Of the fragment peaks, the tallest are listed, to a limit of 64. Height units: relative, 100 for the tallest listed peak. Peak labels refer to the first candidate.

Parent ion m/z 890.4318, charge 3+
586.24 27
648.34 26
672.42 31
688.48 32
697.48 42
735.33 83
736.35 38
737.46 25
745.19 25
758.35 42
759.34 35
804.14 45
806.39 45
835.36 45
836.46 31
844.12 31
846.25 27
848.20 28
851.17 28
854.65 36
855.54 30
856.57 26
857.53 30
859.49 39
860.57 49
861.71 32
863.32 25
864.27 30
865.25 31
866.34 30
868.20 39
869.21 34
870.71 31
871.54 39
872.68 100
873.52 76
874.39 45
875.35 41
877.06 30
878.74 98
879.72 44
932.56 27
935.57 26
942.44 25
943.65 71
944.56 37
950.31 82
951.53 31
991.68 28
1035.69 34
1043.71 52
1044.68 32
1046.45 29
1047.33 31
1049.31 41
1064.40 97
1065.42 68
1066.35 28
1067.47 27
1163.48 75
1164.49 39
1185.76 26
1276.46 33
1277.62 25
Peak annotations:
648.34 y6
672.42 b5
688.48 y14^2+
697.48 b11^2+
735.33 y7
736.35 y7 isotope
806.39 y8
835.36 b6
836.46 b6 isotope
860.57 b14^2+
932.56 b16^2+
950.31 y10
1046.45 y11-H2O
1064.40 y11
1065.42 y11 isotope
1163.48 y12
1164.49 y12 isotope
Match: IEKDWYTLMNVIVNGSASEADSAR
ID confidence: high
Also possible: none in contention
Modifications: none | Theoretical neutral mass: 2668.2803 Da | Mass error: -2.5 ppm | Backbone bonds with an ion: 10 of 23 | Observed mass: 2668.274 Da | Order not fixed by the main ion series: I1-W5, T7-N10, G15-S16, E19-R24

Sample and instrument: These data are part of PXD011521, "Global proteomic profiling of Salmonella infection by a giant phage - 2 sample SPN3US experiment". Protein cleavage by trypsin. Analysis was carried out on LTQ Orbitrap Velos. Expect fragment mass errors of up to 0.5 m/z.